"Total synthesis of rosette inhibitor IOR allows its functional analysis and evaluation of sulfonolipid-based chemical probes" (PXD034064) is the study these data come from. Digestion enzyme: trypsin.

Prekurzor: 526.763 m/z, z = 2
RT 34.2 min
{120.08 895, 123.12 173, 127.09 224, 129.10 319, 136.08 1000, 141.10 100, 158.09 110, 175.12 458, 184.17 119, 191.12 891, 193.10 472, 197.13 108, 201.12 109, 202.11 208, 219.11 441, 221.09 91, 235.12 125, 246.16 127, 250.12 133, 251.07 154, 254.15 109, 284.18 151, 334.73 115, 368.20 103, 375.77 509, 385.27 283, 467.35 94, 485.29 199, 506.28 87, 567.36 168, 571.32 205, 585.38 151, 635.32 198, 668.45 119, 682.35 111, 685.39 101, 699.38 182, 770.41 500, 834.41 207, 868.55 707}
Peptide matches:
  AFAQEM(+15.99)IAR - near certain, 99%
Modified residues: oxidation on M6
Formula: C45H73N13O14S
Matched intensity: 41%
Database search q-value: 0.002
From protein: Oxidoreductase (GCM10007049_21330, A0A918URC2)
Position in protein: 121-129
Taxon: Echinicola pacifica
Assignments:
175.12  y1
246.16  y2
506.28  y4
635.32  y5
834.41  y7
219.11  b2
158.09  y1-NH3
571.32  y5-CH4SO
699.38  y6-CH4SO
770.41  y7-CH4SO
191.12  a2
120.08  imm. F